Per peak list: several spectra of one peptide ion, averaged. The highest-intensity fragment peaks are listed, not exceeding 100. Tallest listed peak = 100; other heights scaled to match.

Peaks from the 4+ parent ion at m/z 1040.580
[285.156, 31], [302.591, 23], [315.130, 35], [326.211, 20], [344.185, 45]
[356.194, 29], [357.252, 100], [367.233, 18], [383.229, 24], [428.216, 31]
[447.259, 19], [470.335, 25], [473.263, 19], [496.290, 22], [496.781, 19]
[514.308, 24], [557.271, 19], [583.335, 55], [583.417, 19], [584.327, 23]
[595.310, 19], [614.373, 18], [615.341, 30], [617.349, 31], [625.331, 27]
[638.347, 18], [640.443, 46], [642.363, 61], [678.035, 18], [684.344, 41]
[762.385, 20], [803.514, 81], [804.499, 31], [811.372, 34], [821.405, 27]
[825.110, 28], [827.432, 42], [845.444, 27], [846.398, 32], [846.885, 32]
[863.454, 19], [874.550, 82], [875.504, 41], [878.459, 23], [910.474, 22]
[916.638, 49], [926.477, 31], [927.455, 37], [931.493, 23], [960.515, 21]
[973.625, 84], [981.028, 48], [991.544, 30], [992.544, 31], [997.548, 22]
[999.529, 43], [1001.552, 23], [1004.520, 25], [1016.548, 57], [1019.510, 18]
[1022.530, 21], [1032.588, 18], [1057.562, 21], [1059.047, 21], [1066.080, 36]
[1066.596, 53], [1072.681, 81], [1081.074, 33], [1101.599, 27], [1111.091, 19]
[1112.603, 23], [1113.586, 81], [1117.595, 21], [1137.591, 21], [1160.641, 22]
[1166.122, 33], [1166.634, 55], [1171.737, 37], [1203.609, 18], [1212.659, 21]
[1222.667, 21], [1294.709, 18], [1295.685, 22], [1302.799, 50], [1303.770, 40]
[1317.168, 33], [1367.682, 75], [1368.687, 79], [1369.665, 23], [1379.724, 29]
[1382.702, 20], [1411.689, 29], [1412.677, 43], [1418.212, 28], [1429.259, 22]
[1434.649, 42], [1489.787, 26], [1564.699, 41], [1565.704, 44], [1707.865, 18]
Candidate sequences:
#1 GLPVFQPVSLRPQENQQLVAELQADVMVVVAYGLILPK [99%]
Explained intensity: 37% | From protein: Methionyl-tRNA formyltransferase (fmt, P23882) | Organism: Escherichia coli
Matched peaks:
y3: 357.252
y4: 470.335
y5: 583.417
y6: 640.443
y7: 803.514
y8: 874.550
y9: 973.625
y10: 1072.681
y11: 1171.737
y12: 1302.799
b4: 367.233
b5: 514.308
b6: 642.363
b18(2+): 1016.548
b19(2+): 1066.080
b20(2+): 1101.599
b21(2+): 1166.122
b22(2+): 1222.667
b25(2+): 1379.724
b26(2+): 1429.259
y21-17(2+): 1112.603
b5-18: 496.290
b6-17: 625.331
b19-17(2+): 1057.562
a6: 614.373
internal QAD: 315.130
internal LQAD: 428.216
internal YGLI: 447.259
b19(2+) isotope: 1066.596
b21(2+) isotope: 1166.634

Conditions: Organism: Escherichia coli. Fragmentation | HCD.